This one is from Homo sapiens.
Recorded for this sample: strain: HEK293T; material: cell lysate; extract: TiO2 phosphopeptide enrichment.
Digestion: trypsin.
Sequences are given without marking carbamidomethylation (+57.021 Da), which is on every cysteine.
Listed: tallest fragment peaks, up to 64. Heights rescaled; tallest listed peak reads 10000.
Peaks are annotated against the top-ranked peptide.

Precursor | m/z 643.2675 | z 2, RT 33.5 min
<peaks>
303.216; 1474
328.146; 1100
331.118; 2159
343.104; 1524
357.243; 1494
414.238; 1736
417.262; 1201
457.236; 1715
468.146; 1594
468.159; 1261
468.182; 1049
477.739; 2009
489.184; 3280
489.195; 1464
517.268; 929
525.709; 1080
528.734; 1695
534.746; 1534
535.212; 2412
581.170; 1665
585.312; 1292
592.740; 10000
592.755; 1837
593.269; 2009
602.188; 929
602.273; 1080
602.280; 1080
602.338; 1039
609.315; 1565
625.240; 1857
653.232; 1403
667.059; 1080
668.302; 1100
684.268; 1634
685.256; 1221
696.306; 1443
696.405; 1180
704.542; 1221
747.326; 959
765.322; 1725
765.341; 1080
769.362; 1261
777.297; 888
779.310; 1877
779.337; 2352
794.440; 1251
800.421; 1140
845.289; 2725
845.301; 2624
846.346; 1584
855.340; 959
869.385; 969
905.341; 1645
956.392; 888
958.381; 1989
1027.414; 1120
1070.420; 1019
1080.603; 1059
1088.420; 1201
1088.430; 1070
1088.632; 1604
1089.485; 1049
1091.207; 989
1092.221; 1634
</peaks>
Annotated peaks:
* 489.184 = y3
* 602.273 = y4
* 845.301 = y5
* 958.381 = y6
* 592.740 = y8++
* 328.146 = b3
* 684.268 = b5
* 1070.420 = y7-NH3
* 535.212 = y7-H2O++
* 779.337 = b6-H2O
Suggested sequence: TPEIY[Phospho]LAY[Phospho]R
Confidence: 0.99
Mods: phosphorylation on Y5 and phosphorylation on Y8 | Chemical formula: C53H82N12O21P2 | Precursor mass error: +0.9 ppm | Bonds covered: 5 of 8